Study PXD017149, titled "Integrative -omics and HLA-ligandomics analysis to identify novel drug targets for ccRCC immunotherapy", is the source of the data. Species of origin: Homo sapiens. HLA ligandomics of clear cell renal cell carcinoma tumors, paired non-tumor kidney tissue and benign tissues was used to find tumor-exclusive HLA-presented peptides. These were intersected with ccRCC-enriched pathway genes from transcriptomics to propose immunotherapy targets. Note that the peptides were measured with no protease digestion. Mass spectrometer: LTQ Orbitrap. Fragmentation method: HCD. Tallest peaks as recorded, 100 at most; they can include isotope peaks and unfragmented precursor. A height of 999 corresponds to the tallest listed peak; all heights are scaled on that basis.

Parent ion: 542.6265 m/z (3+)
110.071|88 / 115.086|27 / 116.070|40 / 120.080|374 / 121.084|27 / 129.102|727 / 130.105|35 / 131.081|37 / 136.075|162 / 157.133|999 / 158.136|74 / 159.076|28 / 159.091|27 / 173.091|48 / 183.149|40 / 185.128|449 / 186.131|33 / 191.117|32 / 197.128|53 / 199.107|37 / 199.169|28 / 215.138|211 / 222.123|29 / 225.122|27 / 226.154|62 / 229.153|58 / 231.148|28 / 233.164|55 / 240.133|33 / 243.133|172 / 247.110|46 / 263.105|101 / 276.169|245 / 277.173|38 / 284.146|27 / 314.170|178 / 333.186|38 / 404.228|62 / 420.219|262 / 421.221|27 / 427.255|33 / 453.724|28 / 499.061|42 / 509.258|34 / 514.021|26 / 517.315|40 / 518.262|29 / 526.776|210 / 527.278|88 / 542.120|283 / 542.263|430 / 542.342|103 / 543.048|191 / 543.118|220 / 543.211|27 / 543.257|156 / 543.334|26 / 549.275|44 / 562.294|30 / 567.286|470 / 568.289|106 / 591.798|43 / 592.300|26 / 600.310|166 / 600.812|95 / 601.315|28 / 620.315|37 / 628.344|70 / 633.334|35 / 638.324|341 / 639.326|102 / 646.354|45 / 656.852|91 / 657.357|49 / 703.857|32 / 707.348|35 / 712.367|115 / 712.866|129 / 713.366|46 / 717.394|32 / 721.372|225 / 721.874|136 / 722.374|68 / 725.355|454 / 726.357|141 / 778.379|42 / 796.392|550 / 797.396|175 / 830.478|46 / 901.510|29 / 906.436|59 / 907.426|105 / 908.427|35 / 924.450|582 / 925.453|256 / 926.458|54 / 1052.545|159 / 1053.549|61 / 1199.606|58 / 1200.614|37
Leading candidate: ALEIFKQASAFSRAS [firm]
Modified residues: none
Molecular formula: C73H116N20O22
Calculated mass: 1624.8573 Da
Precursor error: +0.2 ppm
Cleavages seen: 11 of 14
Source protein: Transforming growth factor-beta-induced protein ig-h3 (TGFBI, Q15582)
Position in protein: 650-664
Protein's organism: Homo sapiens
Residues whose order the peaks leave open: A1-L2, R13-S15
Fragment matches: 333.186 is y3+ | 420.219 is y4+ | 567.286 is y5+ | 284.146 is y5++ | 638.324 is y6+ | 725.355 is y7+ | 796.392 is y8+ | 924.450 is y9+ | 1052.545 is y10+ | 526.776 is y10++ | 1199.606 is y11+ | 600.310 is y11++ | 656.852 is y12++ | 721.372 is y13++ | 185.128 is b2+ | 314.170 is b3+ | 427.255 is b4+ | 830.478 is b7+ | 901.510 is b8+ | 159.076 is y2-H2O+ | 549.275 is y5-H2O+ | 620.315 is y6-H2O+ | 707.348 is y7-H2O+ | 778.379 is y8-H2O+ | 906.436 is y9-H2O+ | 907.426 is y9-NH3+ | 453.724 is y9-H2O++ | 518.262 is y10-NH3++ | 591.798 is y11-NH3++ | 712.367 is y13-H2O++ | 712.866 is y13-NH3++ | 157.133 is a2+ | 215.138 is int LE-CO | 225.122 is int LE-H2O | 243.133 is int LE | 276.169 is int FK | 404.228 is int FKQ | 517.315 is int IFKQ | 120.080 is immonium F | 121.084 is immonium F isotope | 158.136 is a2+ isotope | 186.131 is b2+ isotope | 277.173 is int FK isotope | 421.221 is y4+ isotope | 527.278 is y10++ isotope | 568.289 is y5+ isotope | 592.300 is y11-NH3++ isotope | 600.812 is y11++ isotope | 601.315 is y11++ 2nd isotope | 639.326 is y6+ isotope | 657.357 is y12++ isotope | 713.366 is y13-NH3++ isotope | 721.874 is y13++ isotope | 722.374 is y13++ 2nd isotope | 726.357 is y7+ isotope | 797.396 is y8+ isotope | 908.427 is y9-NH3+ isotope | 925.453 is y9+ isotope | 926.458 is y9+ 2nd isotope | 1053.549 is y10+ isotope | 1200.614 is y11+ isotope